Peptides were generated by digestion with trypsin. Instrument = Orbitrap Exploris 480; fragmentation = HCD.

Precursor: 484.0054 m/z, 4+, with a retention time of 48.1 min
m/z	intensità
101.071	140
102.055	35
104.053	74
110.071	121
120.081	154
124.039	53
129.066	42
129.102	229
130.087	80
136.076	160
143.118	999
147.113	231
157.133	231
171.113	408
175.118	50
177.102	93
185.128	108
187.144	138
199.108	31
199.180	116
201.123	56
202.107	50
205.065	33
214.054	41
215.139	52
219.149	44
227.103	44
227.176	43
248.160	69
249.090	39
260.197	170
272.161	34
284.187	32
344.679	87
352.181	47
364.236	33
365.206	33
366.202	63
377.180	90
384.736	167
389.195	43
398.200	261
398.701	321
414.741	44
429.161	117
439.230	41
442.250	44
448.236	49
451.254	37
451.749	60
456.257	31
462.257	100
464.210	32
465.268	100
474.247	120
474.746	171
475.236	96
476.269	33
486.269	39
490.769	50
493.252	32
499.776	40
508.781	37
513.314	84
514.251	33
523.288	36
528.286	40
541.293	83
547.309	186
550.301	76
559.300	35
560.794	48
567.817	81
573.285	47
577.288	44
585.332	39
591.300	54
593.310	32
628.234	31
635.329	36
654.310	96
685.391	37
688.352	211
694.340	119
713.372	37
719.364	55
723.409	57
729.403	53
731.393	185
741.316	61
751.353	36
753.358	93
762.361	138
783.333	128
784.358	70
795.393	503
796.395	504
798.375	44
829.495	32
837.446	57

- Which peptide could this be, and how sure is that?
  LLHVEHVTSTQPESDIK
Confidence in the match: 0.99

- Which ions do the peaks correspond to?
    101.071 imm Q
  102.055 imm E
  110.071 imm H
  129.102 y1-H2O
  130.087 y1-NH3
  147.113 y1
  199.180 a2
  227.176 b2
  260.197 y2
  344.679 y6++
  364.236 b3
  365.206 b6++
  414.741 b7++
  448.236 b12+++
  456.257 b8-H2O++
  462.257 y4
  465.268 b8++
  499.776 b9-H2O++
  508.781 b9++
  550.301 b10-H2O++
  559.300 b10++
  573.285 y5-H2O
  591.300 y5
  688.352 y6
  729.403 b6
Likely also present: AVTM[Oxidation]ADITK (2+, m/z 483.25): b2 171.113, y2 248.160, b3 272.161, y4 476.269, y5 547.309, y6 694.340, y7 795.393